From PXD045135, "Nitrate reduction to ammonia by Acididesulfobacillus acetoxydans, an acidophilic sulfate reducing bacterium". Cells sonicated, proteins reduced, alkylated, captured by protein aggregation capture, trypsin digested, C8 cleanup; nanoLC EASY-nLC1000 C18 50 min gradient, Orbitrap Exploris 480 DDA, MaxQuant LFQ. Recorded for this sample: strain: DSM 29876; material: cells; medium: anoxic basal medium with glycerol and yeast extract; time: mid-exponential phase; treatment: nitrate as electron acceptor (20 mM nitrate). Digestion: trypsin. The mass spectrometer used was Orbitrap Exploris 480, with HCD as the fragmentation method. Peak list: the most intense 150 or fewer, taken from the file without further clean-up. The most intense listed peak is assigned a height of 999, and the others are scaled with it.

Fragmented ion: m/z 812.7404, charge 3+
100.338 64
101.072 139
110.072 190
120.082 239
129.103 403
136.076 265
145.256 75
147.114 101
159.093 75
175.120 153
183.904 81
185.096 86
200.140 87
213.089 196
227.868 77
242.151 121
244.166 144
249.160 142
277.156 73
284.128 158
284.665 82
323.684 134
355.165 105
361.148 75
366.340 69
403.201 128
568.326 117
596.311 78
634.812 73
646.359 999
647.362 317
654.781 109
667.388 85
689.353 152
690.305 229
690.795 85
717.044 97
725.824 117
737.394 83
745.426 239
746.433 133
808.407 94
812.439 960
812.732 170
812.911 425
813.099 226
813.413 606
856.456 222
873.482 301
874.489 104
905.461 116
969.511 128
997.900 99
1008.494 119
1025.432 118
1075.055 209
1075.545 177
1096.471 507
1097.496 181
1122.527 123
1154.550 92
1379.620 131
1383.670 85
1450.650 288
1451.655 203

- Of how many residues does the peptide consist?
  Length: 22 residues.

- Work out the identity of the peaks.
  y1 147.114
y2 244.166
y6 646.359
y6++ 323.684
y7 745.426
y8 873.482
b2 277.156
b8 1025.432
b9 1096.471
b11++ 654.781
b12 1379.620
b12++ 690.305
b13 1450.650
b13++ 725.824
y1-H2O 129.103
y8-NH3 856.456
a2 249.160
prec+++ 812.732
int PD 213.089
int IQ 242.151
int APD 284.128
int APDA 355.165
int PGFT 403.201
int PDAAIQ 596.311
immonium Q 101.072
immonium H 110.072
immonium F 120.082
immonium Y 136.076
y6 iso1 647.362
y7 iso1 746.433
y8 iso1 874.489
b13 iso1 1451.655

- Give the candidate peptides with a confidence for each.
  LYEYGHDFAPDAAIQVPGFTPK (prob. 99%)

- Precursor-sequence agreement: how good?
  m/z calculated: 812.7339. Resulting error: +8.0 ppm.